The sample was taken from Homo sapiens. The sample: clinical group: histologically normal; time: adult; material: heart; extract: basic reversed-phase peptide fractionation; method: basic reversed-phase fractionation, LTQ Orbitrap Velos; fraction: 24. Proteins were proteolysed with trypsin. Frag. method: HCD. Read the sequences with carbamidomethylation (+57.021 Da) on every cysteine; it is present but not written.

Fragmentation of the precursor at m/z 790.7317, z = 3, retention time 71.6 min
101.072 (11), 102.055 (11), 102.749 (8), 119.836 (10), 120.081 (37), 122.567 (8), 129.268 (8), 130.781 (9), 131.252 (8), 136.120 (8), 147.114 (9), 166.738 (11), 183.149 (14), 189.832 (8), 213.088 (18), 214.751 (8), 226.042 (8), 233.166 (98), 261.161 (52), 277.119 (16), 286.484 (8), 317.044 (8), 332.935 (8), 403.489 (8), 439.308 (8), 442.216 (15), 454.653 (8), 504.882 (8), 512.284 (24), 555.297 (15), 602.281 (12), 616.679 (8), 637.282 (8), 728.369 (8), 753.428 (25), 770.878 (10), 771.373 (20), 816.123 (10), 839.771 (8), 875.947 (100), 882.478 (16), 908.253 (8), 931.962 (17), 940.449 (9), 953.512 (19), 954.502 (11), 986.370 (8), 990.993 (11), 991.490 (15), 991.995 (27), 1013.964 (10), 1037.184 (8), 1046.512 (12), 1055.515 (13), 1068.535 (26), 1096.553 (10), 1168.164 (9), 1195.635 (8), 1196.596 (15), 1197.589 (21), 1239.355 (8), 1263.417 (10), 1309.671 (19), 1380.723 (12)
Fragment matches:
147.114 y1
512.284 y4
753.428 y7
882.478 y8
953.512 y9
1068.535 y10
1196.596 y11
1309.671 y12
1380.723 y13
770.878 y14²⁺
875.947 y16²⁺
990.993 y18²⁺
1055.515 y19²⁺
261.161 b2
931.962 y17-NH3²⁺
1046.512 y19-H2O²⁺
602.281 b5-H2O
233.166 a2
277.119 int(FQ[+0.9840])
442.216 int(PLCA)
555.297 int(PLCAI)
101.072 imm Q
102.055 imm E
120.081 imm F
991.490 y18²⁺ isotope
991.995 y18²⁺ 2nd isotope
First choice: LFQ[+0.9840]TEPLCAIQDAEGAIHEVK 98%
Mods: deamidation on Q3
Elemental formula: C104H164N26O35S
Calculated mass: 2369.1573 Da
Precursor mass error: +6.7 ppm
Share of listed intensity explained: 63%
Bond coverage: 13 of 20
Protein match: Xin actin-binding repeat-containing protein 1 (XIRP1, Q702N8)
Position in protein: 234-254
Species: Homo sapiens
Observed mass: 2369.173 Da
Residues the ladder does not order: L1-F2, T4-E5, P6-L7, G15-I17, H18-V20